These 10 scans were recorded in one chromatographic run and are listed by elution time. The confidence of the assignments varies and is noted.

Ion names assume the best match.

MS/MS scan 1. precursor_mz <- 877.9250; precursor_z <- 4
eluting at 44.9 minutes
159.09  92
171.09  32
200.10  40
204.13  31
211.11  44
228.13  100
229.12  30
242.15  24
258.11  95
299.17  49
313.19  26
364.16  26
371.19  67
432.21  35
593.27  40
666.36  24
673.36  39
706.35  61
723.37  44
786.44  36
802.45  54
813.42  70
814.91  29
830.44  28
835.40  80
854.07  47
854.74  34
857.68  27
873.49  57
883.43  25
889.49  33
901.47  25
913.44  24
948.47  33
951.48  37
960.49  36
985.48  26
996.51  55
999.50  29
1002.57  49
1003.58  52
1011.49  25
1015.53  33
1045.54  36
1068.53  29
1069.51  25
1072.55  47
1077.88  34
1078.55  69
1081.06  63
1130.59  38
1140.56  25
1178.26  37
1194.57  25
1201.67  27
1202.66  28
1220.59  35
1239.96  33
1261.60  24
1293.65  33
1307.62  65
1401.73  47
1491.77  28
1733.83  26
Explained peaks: 204.13 -> y2, 364.16 -> y3, 593.27 -> y6, 706.35 -> y7, 835.40 -> y8, 854.07 -> b22(3+), 913.44 -> b7, 948.47 -> y9, 1220.59 -> y12, 1307.62 -> y13
Putative IDs:
1. KSEIEYYAM[Oxidation]LAKTEVQHYSGTNIELGTAC[Carbamidomethyl]GK at M+1 (confidence 90%)
Elemental formula: C152H239N39O52S2; Calculated mass: 3506.6698 Da; Intensity explained: 17%; Residues whose order the peaks leave open: K1-Y7, A8-Y18, G20-N22, G26-A28, G30-K31

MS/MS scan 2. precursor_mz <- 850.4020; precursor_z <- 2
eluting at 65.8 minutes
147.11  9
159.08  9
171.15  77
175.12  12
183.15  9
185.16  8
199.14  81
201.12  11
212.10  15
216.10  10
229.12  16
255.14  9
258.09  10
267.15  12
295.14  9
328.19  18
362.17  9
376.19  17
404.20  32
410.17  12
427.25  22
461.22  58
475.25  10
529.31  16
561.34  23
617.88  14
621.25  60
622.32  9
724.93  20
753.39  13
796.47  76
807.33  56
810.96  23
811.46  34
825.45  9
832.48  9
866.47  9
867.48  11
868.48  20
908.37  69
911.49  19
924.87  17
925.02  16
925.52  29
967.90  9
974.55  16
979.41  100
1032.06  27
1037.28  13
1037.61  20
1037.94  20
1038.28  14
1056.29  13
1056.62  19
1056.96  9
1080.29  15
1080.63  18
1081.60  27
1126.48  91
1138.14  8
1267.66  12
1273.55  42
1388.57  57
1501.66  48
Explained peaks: 147.11 -> y1, 171.15 -> a2, 199.14 -> b2, 201.12 -> LD-CO internal, 229.12 -> LD internal, 258.09 -> PC[Carbamidomethyl] internal, 267.15 -> FF-CO internal, 295.14 -> FF internal, 328.19 -> VLD internal, 376.19 -> LDF internal, 404.20 -> y3, 410.17 -> DFF internal, 427.25 -> b4, 461.22 -> y4, 475.25 -> VLDF internal, 621.25 -> y5, 807.33 -> y6, 908.37 -> y7, 979.41 -> y8, 1126.48 -> y9, 1273.55 -> y10, 1388.57 -> y11, 1501.66 -> y12
Putative IDs:
1. VVLDFFATWC[Carbamidomethyl]GPC[Carbamidomethyl]K (confidence 99%)
Elemental formula: C79H114N18O20S2; Calculated mass: 1698.7898 Da; Precursor mass error: -0.2 ppm; Intensity explained: 57%; Residues whose order the peaks leave open: P12-C13

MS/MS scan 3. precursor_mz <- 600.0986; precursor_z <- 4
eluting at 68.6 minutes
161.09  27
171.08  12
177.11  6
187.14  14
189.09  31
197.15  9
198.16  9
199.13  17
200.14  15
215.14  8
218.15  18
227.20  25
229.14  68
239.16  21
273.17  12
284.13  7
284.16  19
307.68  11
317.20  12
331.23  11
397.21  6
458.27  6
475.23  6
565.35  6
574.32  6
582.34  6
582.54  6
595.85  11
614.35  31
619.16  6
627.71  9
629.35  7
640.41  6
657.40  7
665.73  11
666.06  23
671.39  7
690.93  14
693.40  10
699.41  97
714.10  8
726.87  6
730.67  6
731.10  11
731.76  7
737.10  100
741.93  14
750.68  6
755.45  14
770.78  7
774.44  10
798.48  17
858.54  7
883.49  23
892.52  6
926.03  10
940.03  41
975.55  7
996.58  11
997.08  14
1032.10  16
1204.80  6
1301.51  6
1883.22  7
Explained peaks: 161.09 -> a2, 171.08 -> b2-H2O, 187.14 -> TI-CO internal, 189.09 -> b2, 200.14 -> y2-H2O, 215.14 -> TI internal, 218.15 -> y2, 284.13 -> PGE internal, 284.16 -> b3-H2O, 307.68 -> y6(2+), 331.23 -> y3, 397.21 -> LPGE internal, 458.27 -> ITSR internal, 595.85 -> prec-NH3(4+), 614.35 -> y6, 640.41 -> y12(2+), 665.73 -> y18(3+), 666.06 -> y18(3+) isotope, 690.93 -> y13(2+), 699.41 -> y19(3+), 737.10 -> y20(3+), 755.45 -> y14(2+), 770.78 -> y21(3+), 892.52 -> b16(2+)
Putative IDs:
1. STITSREIQ[Deamidated]TAVRLLLPGELAK (confidence 98%)
Elemental formula: C105H185N29O34; Calculated mass: 2396.3639 Da; Precursor mass error: +0.6 ppm; Intensity explained: 51%; Residues whose order the peaks leave open: S5-I8, A11-L16, P17-E19, A21-K22

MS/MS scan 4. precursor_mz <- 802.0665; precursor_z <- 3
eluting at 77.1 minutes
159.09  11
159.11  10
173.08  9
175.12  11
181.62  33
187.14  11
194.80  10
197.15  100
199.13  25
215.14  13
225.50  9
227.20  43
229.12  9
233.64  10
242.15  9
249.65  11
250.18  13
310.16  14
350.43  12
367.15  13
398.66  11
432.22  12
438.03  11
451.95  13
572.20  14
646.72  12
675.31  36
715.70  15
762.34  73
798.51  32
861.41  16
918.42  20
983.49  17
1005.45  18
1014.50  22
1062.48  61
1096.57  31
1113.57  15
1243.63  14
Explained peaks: 175.12 -> y1, 432.22 -> y4, 572.20 -> b5, 675.31 -> y7, 762.34 -> y8, 861.41 -> y9, 918.42 -> y10, 983.49 -> b9, 1005.45 -> y11, 1062.48 -> y12, 1096.57 -> b10, 1243.63 -> b11
Putative IDs:
1. C[Pyro-carbamidomethyl]DELAKLGLLFVGSGVSGGEEGAR (confidence 70%)

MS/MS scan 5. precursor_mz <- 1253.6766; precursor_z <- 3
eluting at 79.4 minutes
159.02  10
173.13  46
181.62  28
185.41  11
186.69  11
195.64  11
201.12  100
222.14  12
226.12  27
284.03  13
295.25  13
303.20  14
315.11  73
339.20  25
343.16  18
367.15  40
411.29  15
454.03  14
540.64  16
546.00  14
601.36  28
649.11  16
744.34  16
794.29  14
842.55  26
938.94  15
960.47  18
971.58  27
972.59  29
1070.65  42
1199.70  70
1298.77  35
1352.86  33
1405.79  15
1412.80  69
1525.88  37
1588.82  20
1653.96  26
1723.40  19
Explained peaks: 173.13 -> a2, 201.12 -> b2, 226.12 -> PQ internal, 303.20 -> y3, 339.20 -> LPQ internal, 343.16 -> NVE internal, 601.36 -> y6, 842.55 -> y8, 971.58 -> y9, 972.59 -> y9 isotope, 1070.65 -> y10, 1199.70 -> y11, 1298.77 -> y12, 1412.80 -> y13, 1525.88 -> y14, 1653.96 -> y15
Putative IDs:
1. TVLPQLNGLKC[Carbamidomethyl]TFDSLETSQINVEVELKNLAGVK at M+1 (confidence 70%)
2. TVLPQLN[Deamidated]GLKC[Carbamidomethyl]TFDSLETSQINVEVELKNLAGVK (confidence 20%)

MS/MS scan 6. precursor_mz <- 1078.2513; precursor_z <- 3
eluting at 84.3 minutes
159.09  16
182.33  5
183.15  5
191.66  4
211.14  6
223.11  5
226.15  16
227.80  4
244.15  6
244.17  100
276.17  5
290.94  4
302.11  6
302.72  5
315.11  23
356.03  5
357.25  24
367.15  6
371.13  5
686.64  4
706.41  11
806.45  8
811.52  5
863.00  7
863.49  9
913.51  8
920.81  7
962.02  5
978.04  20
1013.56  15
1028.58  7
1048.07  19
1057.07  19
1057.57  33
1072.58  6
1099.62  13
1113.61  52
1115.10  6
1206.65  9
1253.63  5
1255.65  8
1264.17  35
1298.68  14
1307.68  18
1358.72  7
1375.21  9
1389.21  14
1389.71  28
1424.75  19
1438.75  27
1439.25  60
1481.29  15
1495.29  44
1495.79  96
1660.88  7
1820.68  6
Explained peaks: -
Putative IDs: no reliable match

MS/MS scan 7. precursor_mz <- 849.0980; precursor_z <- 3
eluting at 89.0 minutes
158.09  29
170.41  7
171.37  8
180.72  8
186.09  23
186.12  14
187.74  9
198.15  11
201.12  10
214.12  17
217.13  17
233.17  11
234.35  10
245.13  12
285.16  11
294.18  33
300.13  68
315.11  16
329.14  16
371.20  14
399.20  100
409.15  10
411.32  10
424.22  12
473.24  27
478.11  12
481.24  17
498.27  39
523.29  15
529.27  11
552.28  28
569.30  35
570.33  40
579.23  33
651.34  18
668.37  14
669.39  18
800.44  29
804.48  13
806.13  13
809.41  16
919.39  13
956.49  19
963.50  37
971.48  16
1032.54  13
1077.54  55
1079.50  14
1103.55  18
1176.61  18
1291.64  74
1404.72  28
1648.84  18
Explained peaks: 158.09 -> a2, 186.09 -> b2, 186.12 -> NV-CO internal, 214.12 -> NV internal, 217.13 -> PF-CO internal, 245.13 -> PF internal, 285.16 -> ANV internal, 294.18 -> y2, 300.13 -> b3, 329.14 -> VND internal, 371.20 -> a4, 399.20 -> b4, 409.15 -> NYM internal, 473.24 -> DPFI internal, 481.24 -> b5-NH3, 498.27 -> b5, 523.29 -> VYLF internal, 552.28 -> b6-NH3, 569.30 -> b6, 570.33 -> y4, 651.34 -> b7-NH3, 668.37 -> b7, 669.39 -> y5, 800.44 -> y6, 963.50 -> y7, 1077.54 -> y8, 1176.61 -> y9, 1291.64 -> y10, 1404.72 -> y11, 1648.84 -> y13
Putative IDs:
1. [Carbamidomethyl]-GANVVAVNDPFIDVNYMVYLFK (confidence 75%)

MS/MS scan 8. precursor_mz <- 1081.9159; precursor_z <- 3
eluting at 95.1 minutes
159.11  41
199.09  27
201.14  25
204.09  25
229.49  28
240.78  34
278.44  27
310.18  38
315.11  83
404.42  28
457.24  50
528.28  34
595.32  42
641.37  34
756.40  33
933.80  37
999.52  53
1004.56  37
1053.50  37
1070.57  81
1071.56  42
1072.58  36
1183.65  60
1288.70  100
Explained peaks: 159.11 -> a2, 310.18 -> y2, 457.24 -> y3, 528.28 -> y4, 595.32 -> b12(2+), 641.37 -> b7, 999.52 -> y8, 1004.56 -> b10, 1070.57 -> y9, 1183.65 -> y10, 1288.70 -> b13
Putative IDs:
1. SVGGIRASLYNAVTLAETQQLANLMLAFYK at M+1 (confidence 90%)
Elemental formula: C146H236N38O43S; Calculated mass: 3241.7169 Da; Intensity explained: 55%; Residues whose order the peaks leave open: S1-A7, S8-Y10, N11-A12, T14-Q20, N23-L26, Y29-K30

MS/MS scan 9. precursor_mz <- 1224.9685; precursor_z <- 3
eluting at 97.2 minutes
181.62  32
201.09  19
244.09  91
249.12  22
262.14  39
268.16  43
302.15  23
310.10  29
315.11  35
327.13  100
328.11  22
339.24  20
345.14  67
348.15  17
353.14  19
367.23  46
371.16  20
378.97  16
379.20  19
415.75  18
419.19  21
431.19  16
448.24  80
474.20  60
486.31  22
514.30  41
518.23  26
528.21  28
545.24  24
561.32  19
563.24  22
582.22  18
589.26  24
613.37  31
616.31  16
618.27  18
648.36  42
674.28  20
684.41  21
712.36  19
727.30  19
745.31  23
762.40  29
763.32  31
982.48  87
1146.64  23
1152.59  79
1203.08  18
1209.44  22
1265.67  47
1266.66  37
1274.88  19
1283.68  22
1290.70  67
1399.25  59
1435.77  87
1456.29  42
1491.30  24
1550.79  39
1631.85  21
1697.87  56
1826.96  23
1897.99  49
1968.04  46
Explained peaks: 201.09 -> AE internal, 244.09 -> b2, 249.12 -> TF internal, 262.14 -> y2, 268.16 -> PGL internal, 327.13 -> b3-H2O, 328.11 -> b3-NH3, 345.14 -> b3, 348.15 -> FAE internal, 367.23 -> PGLV internal, 371.16 -> SEPG internal, 419.19 -> FAEA internal, 448.24 -> y4, 474.20 -> b4-H2O, 514.30 -> PGLVF internal, 545.24 -> b5-H2O, 561.32 -> y5, 563.24 -> b5, 613.37 -> PGLVFV internal, 648.36 -> y6, 674.28 -> b6-H2O, 745.31 -> b7-H2O, 762.40 -> y7, 763.32 -> b7, 982.48 -> y9, 1152.59 -> y11, 1265.67 -> y12, 1290.70 -> y25(2+), 1435.77 -> y14, 1550.79 -> y15, 1697.87 -> y16, 1968.04 -> y19
Putative IDs:
1. DQTFAEALSEPGLVFVAAKFDGILGLGYNSISVDK at M+1 (confidence 99%)
Elemental formula: C168H259N39O53; Calculated mass: 3670.8770 Da; Intensity explained: 64%; Residues whose order the peaks leave open: D1-Q2, F4-A5, E6-A7, L8-E10, P11-V16, A17-K19, G22-I23, G25-L26, G27-Y28, S32-V33, D34-K35

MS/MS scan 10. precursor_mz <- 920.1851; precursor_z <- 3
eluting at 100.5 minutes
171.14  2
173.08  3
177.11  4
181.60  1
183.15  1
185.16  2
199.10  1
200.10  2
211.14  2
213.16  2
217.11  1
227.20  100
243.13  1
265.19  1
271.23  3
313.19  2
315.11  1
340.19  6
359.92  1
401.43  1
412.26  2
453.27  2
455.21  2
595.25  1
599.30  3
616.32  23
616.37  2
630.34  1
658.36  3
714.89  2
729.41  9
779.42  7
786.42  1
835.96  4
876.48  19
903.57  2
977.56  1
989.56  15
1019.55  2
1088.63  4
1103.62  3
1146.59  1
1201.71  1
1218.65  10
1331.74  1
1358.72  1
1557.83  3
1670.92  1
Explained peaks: 183.15 -> PL-CO internal, 185.16 -> LV-CO internal, 200.10 -> b2, 211.14 -> PL internal, 213.16 -> LV internal, 243.13 -> LE internal, 313.19 -> b3, 340.19 -> PLE internal, 412.26 -> b4, 453.27 -> PLEL internal, 455.21 -> DPLE internal, 599.30 -> y5-NH3, 616.32 -> y5, 658.36 -> b12(2+), 714.89 -> b13(2+), 729.41 -> y6, 779.42 -> b14(2+), 835.96 -> b15(2+), 876.48 -> y7, 989.56 -> y8, 1088.63 -> y9, 1103.62 -> b10, 1201.71 -> y10, 1218.65 -> b11, 1557.83 -> b14, 1670.92 -> b15
Putative IDs:
1. AQLVVIAH[Carbamidomethyl]DVDPLELVLFLPALC[Carbamidomethyl]R (confidence 60%)
2. AQLVVIAHD[Carbamidomethyl]VDPLELVLFLPALC[Carbamidomethyl]R (confidence 5%)

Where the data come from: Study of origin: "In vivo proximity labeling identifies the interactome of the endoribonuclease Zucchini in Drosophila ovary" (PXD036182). Sample from Drosophila melanogaster. The sample: material: ovary; extract: streptavidin-enriched biotinylated peptides. The enzyme used for digestion was trypsin. Instrument used: Orbitrap Eclipse. Fragmentation used: HCD.